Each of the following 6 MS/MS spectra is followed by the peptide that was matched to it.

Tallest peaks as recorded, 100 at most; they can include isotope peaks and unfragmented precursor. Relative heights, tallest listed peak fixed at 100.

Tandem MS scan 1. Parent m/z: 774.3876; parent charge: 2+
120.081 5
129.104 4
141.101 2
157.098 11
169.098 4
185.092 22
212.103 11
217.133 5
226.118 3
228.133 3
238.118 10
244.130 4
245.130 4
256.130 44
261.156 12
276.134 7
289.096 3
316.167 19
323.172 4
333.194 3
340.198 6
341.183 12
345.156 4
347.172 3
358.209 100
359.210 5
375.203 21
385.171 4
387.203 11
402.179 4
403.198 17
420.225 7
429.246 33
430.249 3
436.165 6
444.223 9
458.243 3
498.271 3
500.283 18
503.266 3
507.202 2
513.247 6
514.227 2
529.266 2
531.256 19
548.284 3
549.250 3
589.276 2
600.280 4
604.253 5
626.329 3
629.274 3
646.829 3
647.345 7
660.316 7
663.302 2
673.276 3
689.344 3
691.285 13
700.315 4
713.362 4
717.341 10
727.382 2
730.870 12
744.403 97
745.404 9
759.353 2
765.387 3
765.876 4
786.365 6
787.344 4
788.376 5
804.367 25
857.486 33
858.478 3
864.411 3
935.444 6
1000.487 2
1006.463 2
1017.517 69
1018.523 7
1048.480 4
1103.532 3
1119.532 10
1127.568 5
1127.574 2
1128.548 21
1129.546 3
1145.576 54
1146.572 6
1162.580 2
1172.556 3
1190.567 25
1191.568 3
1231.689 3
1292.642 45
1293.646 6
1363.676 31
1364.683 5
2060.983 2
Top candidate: SPAFQC(+57.02)LPFAAPNK
Conf.: 0.99
Molecular formula: C71H106N18O19S
Fragment ions: y2 at 261.16 | y3 at 358.21 | y4 at 429.25 | y5 at 500.28 | y6 at 647.35 | y7 at 744.40 | y8 at 857.49 | y9 at 1017.52 | y10 at 1145.58 | y11 at 1292.64 | y11++ at 646.83 | y12 at 1363.68 | y13++ at 730.87 | b2 at 185.09 | b3 at 256.13 | b4 at 403.20 | b5 at 531.26 | b6 at 691.29 | b7 at 804.37 | b9 at 1048.48 | b10 at 1119.53 | b11 at 1190.57 | y1-H2O at 129.10 | y2-NH3 at 244.13 | y3-H2O at 340.20 | y3-NH3 at 341.18 | y7-NH3 at 727.38 | y9-NH3 at 1000.49 | y10-NH3 at 1128.55 | b3-H2O at 238.12 | b5-H2O at 513.25 | b5-NH3 at 514.23 | b6-H2O at 673.28 | b7-H2O at 786.37 | b7-NH3 at 787.34 | b11-H2O at 1172.56 | a2 at 157.10 | a3 at 228.13 | a4 at 375.20 | p-H2O++ at 765.39 | p-NH3++ at 765.88 | internal PA-CO at 141.10 | internal PA at 169.10 | internal PN at 212.10 | internal PF-CO at 217.13 | internal PF at 245.13 | internal FQ at 276.13 | internal QC(+57.02) at 289.10 | internal PAF at 316.17 | internal AFQ at 347.17 | internal PFAA at 387.20 | internal QC(+57.02)L at 402.18 | internal FQC(+57.02) at 436.17 | internal PAFQ at 444.22 | internal AFQC(+57.02) at 507.20 | internal FQC(+57.02)L at 549.25 | internal PAFQC(+57.02) at 604.25 | internal PAFQC(+57.02)L at 717.34 | immonium F at 120.08 | y3 iso1 at 359.21 | y4 iso1 at 430.25 | y7 iso1 at 745.40 | y9 iso1 at 1018.52 | y10-NH3 iso1 at 1129.55 | y10 iso1 at 1146.57 | b11 iso1 at 1191.57 | y11 iso1 at 1293.65 | y12 iso1 at 1364.68

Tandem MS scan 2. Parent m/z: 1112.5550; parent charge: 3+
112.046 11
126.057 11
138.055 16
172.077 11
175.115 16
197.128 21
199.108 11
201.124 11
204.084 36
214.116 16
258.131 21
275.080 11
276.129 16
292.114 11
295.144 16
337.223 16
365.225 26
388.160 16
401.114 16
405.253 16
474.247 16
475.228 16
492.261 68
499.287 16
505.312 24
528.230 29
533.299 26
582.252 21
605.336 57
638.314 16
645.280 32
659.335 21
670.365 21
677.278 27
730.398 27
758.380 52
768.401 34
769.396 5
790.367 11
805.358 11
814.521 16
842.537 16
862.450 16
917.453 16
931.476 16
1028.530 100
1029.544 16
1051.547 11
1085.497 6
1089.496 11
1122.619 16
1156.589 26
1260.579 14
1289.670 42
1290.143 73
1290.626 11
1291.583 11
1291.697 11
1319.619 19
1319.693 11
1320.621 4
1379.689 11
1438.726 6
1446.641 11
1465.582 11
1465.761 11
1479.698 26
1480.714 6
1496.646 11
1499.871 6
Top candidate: VC(+57.02)GGISALPPVAPAPVIQEC(+57.02)YQPYYLPGYR
Conf.: 0.90
Molecular formula: C154H231N37O42S2 | Organism: Sus scrofa
Fragment ions: y4 at 492.26 | y5 at 605.34 | y6 at 768.40 | y7 at 931.48 | y8 at 1028.53 | y9 at 1156.59 | y10 at 1319.62 | y11 at 1479.70 | y22++ at 1289.67 | b8 at 758.38 | b11 at 1051.55 | b12 at 1122.62 | y4-H2O at 474.25 | y4-NH3 at 475.23 | a8 at 730.40 | y10 iso1 at 1320.62 | y11 iso1 at 1480.71

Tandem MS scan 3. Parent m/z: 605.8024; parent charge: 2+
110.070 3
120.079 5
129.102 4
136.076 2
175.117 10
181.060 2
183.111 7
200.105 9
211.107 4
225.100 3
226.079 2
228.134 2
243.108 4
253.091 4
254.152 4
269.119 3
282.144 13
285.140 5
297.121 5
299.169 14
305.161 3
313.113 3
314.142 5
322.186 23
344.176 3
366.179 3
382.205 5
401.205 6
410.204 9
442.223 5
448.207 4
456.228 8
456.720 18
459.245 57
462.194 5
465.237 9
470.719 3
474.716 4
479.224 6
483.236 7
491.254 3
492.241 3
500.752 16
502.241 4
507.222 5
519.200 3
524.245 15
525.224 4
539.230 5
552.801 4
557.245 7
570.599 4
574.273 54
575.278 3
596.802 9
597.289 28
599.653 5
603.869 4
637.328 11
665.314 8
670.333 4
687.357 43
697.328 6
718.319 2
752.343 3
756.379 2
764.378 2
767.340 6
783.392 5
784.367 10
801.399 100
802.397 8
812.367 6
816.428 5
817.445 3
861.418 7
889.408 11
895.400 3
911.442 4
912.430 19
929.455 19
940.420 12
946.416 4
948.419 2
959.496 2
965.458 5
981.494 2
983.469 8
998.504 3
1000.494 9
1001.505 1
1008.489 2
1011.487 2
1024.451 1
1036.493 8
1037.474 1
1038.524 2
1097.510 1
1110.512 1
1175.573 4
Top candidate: (-17.03)-QVAQNLDHFR
Conf.: 0.99
Molecular formula: C53H79N17O16
Fragment ions: y1 at 175.12 | y2 at 322.19 | y3 at 459.25 | y4 at 574.27 | y5 at 687.36 | y5++ at 344.18 | y6 at 801.40 | y6++ at 401.21 | y7 at 929.46 | y7++ at 465.24 | y8 at 1000.49 | y8++ at 500.75 | b2 at 211.11 | b3 at 282.14 | b4 at 410.20 | b5 at 524.25 | b6 at 637.33 | b7 at 752.34 | b8 at 889.41 | b9 at 1036.49 | y2-NH3 at 305.16 | y3-NH3 at 442.22 | y4-NH3 at 557.25 | y5-NH3 at 670.33 | y6-H2O at 783.39 | y6-NH3 at 784.37 | y7-H2O at 911.44 | y7-NH3 at 912.43 | y7-H2O++ at 456.23 | y7-NH3++ at 456.72 | y8-NH3 at 983.47 | y8-NH3++ at 492.24 | b5-NH3 at 507.22 | a2 at 183.11 | a3 at 254.15 | a4 at 382.21 | a8 at 861.42 | a9 at 1008.49 | p-H2O++ at 596.80 | p-NH3++ at 597.29 | internal DH-CO at 225.10 | internal NL at 228.13 | internal QN at 243.11 | internal DH at 253.09 | internal VAQ at 299.17 | internal LDH at 366.18 | immonium H at 110.07 | immonium F at 120.08 | y4 iso1 at 575.28 | y6 iso1 at 802.40 | y8 iso1 at 1001.51

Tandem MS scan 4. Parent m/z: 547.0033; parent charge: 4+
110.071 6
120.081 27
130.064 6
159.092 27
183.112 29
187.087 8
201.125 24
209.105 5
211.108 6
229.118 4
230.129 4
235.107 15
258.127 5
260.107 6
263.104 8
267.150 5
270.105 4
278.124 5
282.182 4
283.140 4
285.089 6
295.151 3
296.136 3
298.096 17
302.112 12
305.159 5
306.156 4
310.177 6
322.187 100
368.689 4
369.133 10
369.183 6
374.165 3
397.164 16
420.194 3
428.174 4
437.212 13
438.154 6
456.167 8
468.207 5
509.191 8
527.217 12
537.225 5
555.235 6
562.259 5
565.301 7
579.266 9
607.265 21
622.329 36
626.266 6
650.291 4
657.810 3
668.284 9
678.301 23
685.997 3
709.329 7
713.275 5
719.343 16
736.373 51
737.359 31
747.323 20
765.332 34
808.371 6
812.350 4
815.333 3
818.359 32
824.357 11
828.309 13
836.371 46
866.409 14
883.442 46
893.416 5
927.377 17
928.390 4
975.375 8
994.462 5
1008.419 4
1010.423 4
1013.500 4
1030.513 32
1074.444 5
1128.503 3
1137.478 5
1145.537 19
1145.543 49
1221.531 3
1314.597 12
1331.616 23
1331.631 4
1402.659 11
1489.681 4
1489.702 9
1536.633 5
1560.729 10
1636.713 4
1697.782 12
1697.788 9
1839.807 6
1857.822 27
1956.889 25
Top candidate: EVVC(+57.02)HASAWDFFNGKDFR
Conf.: 0.99
Molecular formula: C99H137N27O28S
Fragment ions: y2 at 322.19 | y3 at 437.21 | y4 at 565.30 | y5 at 622.33 | y6 at 736.37 | y6++ at 368.69 | y7 at 883.44 | y7+++ at 295.15 | y8 at 1030.51 | y9 at 1145.54 | y10 at 1331.62 | y11 at 1402.66 | y12 at 1489.68 | y13 at 1560.73 | y14 at 1697.78 | y15 at 1857.82 | y16 at 1956.89 | y17+++ at 686.00 | b2 at 229.12 | y2-NH3 at 305.16 | y3-NH3 at 420.19 | y6-NH3 at 719.34 | y7-NH3 at 866.41 | y8-NH3 at 1013.50 | y9-NH3 at 1128.50 | y10-NH3 at 1314.60 | y10-NH3++ at 657.81 | y15-H2O at 1839.81 | b2-H2O at 211.11 | b3-H2O at 310.18 | b5-H2O at 607.27 | b6-H2O at 678.30 | b7-H2O at 765.33 | b8-H2O at 836.37 | b10-H2O at 1137.48 | a2 at 201.13 | internal HA at 209.11 | internal DF-CO at 235.11 | internal VC(+57.02) at 260.11 | internal DF at 263.10 | internal HAS-H2O at 278.12 | internal HAS at 296.14 | internal C(+57.02)H at 298.10 | internal WD at 302.11 | internal C(+57.02)HA at 369.13 | internal VC(+57.02)H at 397.16 | internal C(+57.02)HAS at 456.17 | immonium H at 110.07 | immonium F at 120.08 | immonium W at 159.09

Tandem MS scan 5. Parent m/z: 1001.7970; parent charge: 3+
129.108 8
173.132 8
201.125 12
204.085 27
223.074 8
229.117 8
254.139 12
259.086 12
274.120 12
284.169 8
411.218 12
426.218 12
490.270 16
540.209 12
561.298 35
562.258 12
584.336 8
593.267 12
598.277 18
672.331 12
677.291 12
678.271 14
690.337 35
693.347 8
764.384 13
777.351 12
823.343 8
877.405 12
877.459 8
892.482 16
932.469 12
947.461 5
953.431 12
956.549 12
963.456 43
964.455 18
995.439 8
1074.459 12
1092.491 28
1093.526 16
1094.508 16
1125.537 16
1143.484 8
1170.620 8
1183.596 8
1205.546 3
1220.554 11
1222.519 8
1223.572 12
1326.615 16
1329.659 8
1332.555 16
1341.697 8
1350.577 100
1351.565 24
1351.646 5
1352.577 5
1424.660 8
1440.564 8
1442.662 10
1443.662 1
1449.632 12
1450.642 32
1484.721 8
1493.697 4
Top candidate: SLSTM(+15.99)SM(+15.99)ASLTALDLVEEESWEASLDR
Conf.: 0.90
Molecular formula: C125H203N31O50S2
Fragment ions: y4 at 490.27 | y5 at 561.30 | y6 at 690.34 | y8 at 963.46 | y9 at 1092.49 | y11 at 1350.58 | y12 at 1449.63 | b2 at 201.13 | b13 at 1326.62 | y6-H2O at 672.33 | y11-H2O at 1332.56 | b8-H2O at 823.34 | y8 iso1 at 964.46

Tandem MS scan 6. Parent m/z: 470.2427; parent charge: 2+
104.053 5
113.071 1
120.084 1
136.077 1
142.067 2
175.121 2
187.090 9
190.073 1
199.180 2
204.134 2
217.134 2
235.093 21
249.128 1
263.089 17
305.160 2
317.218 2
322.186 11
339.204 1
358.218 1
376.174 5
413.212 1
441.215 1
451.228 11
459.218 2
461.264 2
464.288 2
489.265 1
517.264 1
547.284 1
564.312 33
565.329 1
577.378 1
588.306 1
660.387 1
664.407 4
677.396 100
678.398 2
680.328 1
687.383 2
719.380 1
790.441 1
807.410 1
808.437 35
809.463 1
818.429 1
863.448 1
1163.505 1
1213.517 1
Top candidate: MMLLEFR
Conf.: 0.99
Molecular formula: C42H70N10O10S2
Fragment ions: y1 at 175.12 | y2 at 322.19 | y3 at 451.23 | y4 at 564.31 | y5 at 677.40 | y5++ at 339.20 | y6 at 808.44 | b2 at 263.09 | b3 at 376.17 | b4 at 489.27 | y2-NH3 at 305.16 | y4-NH3 at 547.28 | y6-H2O at 790.44 | a2 at 235.09 | a4 at 461.26 | internal MLL at 358.22 | immonium M at 104.05 | y5 iso1 at 678.40

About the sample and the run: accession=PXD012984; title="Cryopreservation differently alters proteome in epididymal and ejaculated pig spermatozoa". Species: Sus scrofa domesticus. Sample conditions: material: spermatozoa. The digestion used trypsin. Source instrument: TripleTOF 5600.